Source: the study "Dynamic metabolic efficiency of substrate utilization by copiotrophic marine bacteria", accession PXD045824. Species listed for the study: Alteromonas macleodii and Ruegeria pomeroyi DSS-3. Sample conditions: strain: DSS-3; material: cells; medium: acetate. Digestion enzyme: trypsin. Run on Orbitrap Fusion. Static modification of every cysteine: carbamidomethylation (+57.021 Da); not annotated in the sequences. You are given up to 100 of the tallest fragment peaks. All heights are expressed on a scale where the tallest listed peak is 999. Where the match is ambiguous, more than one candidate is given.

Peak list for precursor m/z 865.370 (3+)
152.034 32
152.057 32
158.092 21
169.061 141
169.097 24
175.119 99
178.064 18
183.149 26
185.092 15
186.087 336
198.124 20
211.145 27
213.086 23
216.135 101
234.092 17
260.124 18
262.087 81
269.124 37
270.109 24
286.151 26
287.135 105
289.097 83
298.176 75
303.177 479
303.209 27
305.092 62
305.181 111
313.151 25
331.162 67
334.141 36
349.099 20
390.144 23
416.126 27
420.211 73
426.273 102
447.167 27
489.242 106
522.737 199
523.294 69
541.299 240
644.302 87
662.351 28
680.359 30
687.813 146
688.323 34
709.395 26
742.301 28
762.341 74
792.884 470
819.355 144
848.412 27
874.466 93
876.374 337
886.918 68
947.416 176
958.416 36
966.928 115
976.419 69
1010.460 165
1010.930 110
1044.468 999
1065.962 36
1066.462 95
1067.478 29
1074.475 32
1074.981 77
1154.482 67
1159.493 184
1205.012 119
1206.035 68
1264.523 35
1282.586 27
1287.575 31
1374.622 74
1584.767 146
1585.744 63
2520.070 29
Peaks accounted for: 175.119 -> y(1), 303.177 -> y(3), 489.242 -> y(5), 762.341 -> y(8), 819.355 -> y(9), 876.374 -> y(10), 947.416 -> y(11), 1044.468 -> y(12), 522.737 -> y(12)(2+), 1159.493 -> y(13), 1287.575 -> y(14), 644.302 -> y(14)(2+), 1374.622 -> y(15), 687.813 -> y(15)(2+), 1584.767 -> y(17), 792.884 -> y(17)(2+), 886.918 -> y(19)(2+), 966.928 -> y(20)(2+), 1010.460 -> y(21)(2+), 1074.475 -> y(22)(2+), 1154.482 -> y(23)(2+), 1205.012 -> y(24)(2+), 186.087 -> b(2), 287.135 -> b(3), 447.167 -> b(4), 286.151 -> y(3)-NH3, 958.416 -> y(20)-NH3(2+), 1065.962 -> y(22)-NH3(2+), 2520.070 -> y(25)-NH3, 169.061 -> b(2)-NH3, 269.124 -> b(3)-H2O, 270.109 -> b(3)-NH3, 158.092 -> a(2), 169.097 -> int. PA, 183.149 -> int. PL-CO, 185.092 -> int. DP-CO, 198.124 -> int. SK-H2O, 211.145 -> int. PL, 213.086 -> int. DP, 216.135 -> int. SK, 234.092 -> int. TC-CO, 262.087 -> int. TC, 289.097 -> int. CQ, 298.176 -> int. PLS, 305.092 -> int. SCG, 313.151 -> int. SKD-H2O, 331.162 -> int. SKD, 349.099 -> int. CGM, 390.144 -> int. QTC, 426.273 -> int. PLSK, 541.299 -> int. PLSKD, 1074.981 -> y(22)(2+) isotope
Plausible peptides: {"GQTCQSCGMPLSKDPAGGGSEADGAR": "99%"}
Modifications: only the fixed ones | Chemical formula: C100H164N34O41S3 | Theoretical neutral mass: 2593.0955 Da | Explained intensity: 84% | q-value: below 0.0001 | Species: Ruegeria pomeroyi | Precursor neutral mass: 2593.088 Da | Stretches of unproven order: G1-Q2, G8-M9, P10-L11, G19-E21, A22-D23, G24-A25